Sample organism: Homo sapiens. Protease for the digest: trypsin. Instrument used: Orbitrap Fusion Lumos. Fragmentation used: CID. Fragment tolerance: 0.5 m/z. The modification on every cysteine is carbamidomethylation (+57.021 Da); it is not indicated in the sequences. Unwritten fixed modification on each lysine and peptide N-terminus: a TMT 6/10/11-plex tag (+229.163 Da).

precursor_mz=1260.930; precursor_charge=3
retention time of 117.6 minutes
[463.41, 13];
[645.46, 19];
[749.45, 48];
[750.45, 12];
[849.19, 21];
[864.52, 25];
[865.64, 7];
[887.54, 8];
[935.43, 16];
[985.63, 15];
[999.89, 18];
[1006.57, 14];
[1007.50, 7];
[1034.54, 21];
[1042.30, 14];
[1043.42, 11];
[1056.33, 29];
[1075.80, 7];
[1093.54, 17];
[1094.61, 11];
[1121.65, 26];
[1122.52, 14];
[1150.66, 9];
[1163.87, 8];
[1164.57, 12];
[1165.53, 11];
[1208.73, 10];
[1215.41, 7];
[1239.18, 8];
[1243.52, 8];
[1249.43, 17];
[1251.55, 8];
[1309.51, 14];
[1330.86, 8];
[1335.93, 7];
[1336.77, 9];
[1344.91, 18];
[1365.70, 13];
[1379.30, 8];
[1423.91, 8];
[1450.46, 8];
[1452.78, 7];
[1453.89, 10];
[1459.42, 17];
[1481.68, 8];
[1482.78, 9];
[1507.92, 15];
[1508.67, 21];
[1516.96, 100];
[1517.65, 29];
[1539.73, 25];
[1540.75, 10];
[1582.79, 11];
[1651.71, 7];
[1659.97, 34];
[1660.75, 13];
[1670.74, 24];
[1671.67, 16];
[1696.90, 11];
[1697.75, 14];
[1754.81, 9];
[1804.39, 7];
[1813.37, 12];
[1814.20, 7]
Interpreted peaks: 463.41 (y2 +SK), 749.45 (y5 +GND), 864.52 (y6 +N[Deamidated]), 935.43 (y7 +A), 1006.57 (y8 +A), 1093.54 (y9 +S), 1164.57 (y10 +A), 1251.55 (y11 +S), 1365.70 (y12 +N), 1452.78 (y13 +S), 1539.73 (y14 +S), 1670.74 (y15 +M), 1150.66 (y21 2+), 1330.86 (y24 2+ +TCV), 645.46 (b4), 887.54 (b6 +EL), 1034.54 (b7 +F), 1121.65 (b8 +S), 1481.68 (b11 +TCV), 1582.79 (b12 +T), 1696.90 (b13 +N), 849.19 (b13 2+), 999.89 (b16 2+ +GPF), 1056.33 (b17 2+ +I), 1208.73 (b20 2+ +MSS), 1309.51 (b22 2+ +NS), 1344.91 (b23 2+ +A), 1423.91 (b25 2+ +SA), 1459.42 (b26 2+ +A), 1516.96 (b27 2+ +N[Deamidated]), 1659.97 (b30 2+ +GND), 1379.30 (b24-H2O 2+), 1450.46 (b26-H2O 2+), 1507.92 (b27-H2O 2+), 750.45 (y5 M+1), 865.64 (y6 M+1), 1007.50 (y8 M+1), 1094.61 (y9 M+1), 1122.52 (b8 M+1), 1165.53 (y10 M+1), 1540.75 (y14 M+1), 1671.67 (y15 M+1)
Candidate peptides:
  RGSDELFSTCVTNGPFIMSSNSASAAN[Deamidated]GNDSK [95%]
Calculated mass: 3779.7773 Da
Matched intensity: 75%
Protein: Polypyrimidine tract-binding protein 1 (PTBP1, P26599)
Location: 14-45
Protein's organism: Homo sapiens
Order taken from the database: R1-D4, E5-L6, T9-V11, G14-F16, G28-D30, S31-K32